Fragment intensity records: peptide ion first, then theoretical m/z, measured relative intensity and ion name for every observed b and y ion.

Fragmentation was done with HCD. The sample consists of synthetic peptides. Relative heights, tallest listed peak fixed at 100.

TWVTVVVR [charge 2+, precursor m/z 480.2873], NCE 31
175.119/7 y1
274.187/1 y2
288.134/46 b2
373.256/5 y3
387.203/2 b3
429.763/1 y7 2+
472.324/8 y4
488.250/1 b4
573.372/54 y5
672.440/100 y6
858.520/2 y7

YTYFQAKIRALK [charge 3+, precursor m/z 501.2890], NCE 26
147.113/5 y1
260.197/1 y2
265.118/16 b2
400.279/1 y7 2+
464.309/6 y8 2+
487.335/2 y4
537.843/19 y9 2+
600.419/2 y5
619.374/100 y10 2+
669.898/65 y11 2+
678.377/1 b11 2+
728.514/2 y6
799.551/3 y7
927.610/2 y8

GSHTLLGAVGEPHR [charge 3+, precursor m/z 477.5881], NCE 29
145.061/1 b2
175.119/10 y1
205.119/20 y3 2+
269.640/1 y4 2+
282.120/3 b3
298.151/10 y5 2+
312.178/4 y2
333.682/1 b7 2+
347.685/17 y6 2+
369.201/9 b8 2+
383.167/5 b4
409.231/71 y3
411.714/3 y8 2+
418.735/2 b9 2+
447.246/2 b10 2+
468.257/6 y9 2+
496.251/8 b5
511.767/1 b11 2+
524.799/1 y10 2+
538.273/11 y4
560.293/1 b12 2+
575.322/2 y11 2+
595.295/100 y5
609.336/8 b6
643.852/1 y12 2+
666.357/13 b7
694.363/14 y6
737.394/45 b8
765.400/2 y7
822.422/6 y8
836.462/3 b9
893.484/5 b10
935.506/1 y9
1022.527/1 b11

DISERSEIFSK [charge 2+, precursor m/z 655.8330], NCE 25
147.113/35 y1
229.118/10 b2
234.145/81 y2
381.213/46 y3
409.188/3 b7 2+
433.740/7 y7 2+
494.297/20 y4
541.777/24 y9 2+
582.780/3 b10 2+
598.320/100 y10 2+
710.372/7 y6
817.369/44 b7
866.473/7 y7
930.453/77 b8
995.516/3 y8
1077.521/98 b9
1082.548/22 y9
1164.553/48 b10

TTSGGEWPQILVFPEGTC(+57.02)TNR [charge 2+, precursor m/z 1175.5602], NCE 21
175.119/3 y1
533.220/8 b6
708.309/10 y6
719.299/40 b7
909.454/16 y15 2+
934.405/100 y8
944.411/6 b9
1057.495/29 b10
1081.473/97 y9
1170.579/20 b11
1180.542/23 y10
1269.647/42 b12
1293.626/33 y11
1406.710/6 y12
1416.716/35 b13
1631.821/42 y14

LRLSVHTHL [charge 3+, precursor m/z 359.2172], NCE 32
132.102/33 y1
235.658/5 b4 2+
254.137/23 y4 2+
269.161/70 y2
270.192/44 b2
303.672/1 y5 2+
347.188/1 y6 2+
353.722/19 b6 2+
370.208/30 y3
383.277/21 b3
404.245/11 b7 2+
470.309/100 b4
472.775/4 b8 2+
481.780/2 y8 2+
507.267/15 y4
569.377/53 b5
606.336/2 y5
693.368/2 y6
706.436/16 b6
807.484/9 b7